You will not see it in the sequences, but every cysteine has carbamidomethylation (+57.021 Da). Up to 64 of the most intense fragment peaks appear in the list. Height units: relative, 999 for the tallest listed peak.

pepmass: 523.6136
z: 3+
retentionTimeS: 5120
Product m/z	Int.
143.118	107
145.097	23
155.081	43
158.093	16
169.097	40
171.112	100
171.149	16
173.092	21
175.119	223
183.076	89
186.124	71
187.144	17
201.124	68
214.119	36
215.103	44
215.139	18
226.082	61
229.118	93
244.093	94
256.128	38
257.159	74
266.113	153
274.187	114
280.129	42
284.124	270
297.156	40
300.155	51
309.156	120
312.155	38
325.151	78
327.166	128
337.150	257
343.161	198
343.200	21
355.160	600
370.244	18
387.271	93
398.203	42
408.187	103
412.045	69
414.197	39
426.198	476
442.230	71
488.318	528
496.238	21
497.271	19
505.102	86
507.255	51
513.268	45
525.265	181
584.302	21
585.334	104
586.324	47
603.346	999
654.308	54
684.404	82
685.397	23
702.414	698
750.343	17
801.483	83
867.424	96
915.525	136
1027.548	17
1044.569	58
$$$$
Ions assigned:
175.119: y1
274.187: y2
387.271: y3
488.318: y4
603.346: y5
702.414: y6
801.483: y7
915.525: y8
1044.569: y9
183.076: b2
284.124: b3
355.160: b4
426.198: b5
525.265: b6
654.308: b7
867.424: b9
158.093: y1-NH3
257.159: y2-NH3
370.244: y3-NH3
585.334: y5-H2O
586.324: y5-NH3
684.404: y6-H2O
343.200: y6-NH3++
1027.548: y9-NH3
266.113: b3-H2O
337.150: b4-H2O
408.187: b5-H2O
507.255: b6-H2O
750.343: b8-H2O
155.081: a2
256.128: a3
327.166: a4
398.203: a5
497.271: a6
143.118: AV-CO internal
145.097: AT-CO internal
171.112: AV internal
173.092: AT internal
186.124: NV-CO internal
187.144: TI-CO internal
201.124: VE-CO internal
214.119: NV internal
215.103: VD internal
215.139: TI internal
226.082: EN-H2O internal
229.118: VE internal
244.093: EN internal
300.155: AVE internal
325.151: VEN-H2O internal
343.161: VEN internal
414.197: AVEN internal
442.230: VENV internal
685.397: y6-H2O M+1
Sequences that fit: {"[-17.0265]-QATAAVENVVDTIVR": "99%"}
Modified residues: cyclisation to pyroglutamate on the N-terminus
Elemental formula: C67H113N19O24
Calculated mass: 1567.8206 Da
Error: -1.0 ppm
Bond coverage: 13 of 14
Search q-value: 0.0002
Residues whose order the peaks leave open: Q1-A2

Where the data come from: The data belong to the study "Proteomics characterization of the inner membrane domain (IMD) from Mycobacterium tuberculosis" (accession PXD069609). Organism(s): Mycobacterium tuberculosis TBR27. Experimental condition: material: inner membrane domain fraction; medium: Middlebrook 7H9 with OADC. The sample was digested using trypsin. Tandem mass spectra were obtained on Q Exactive.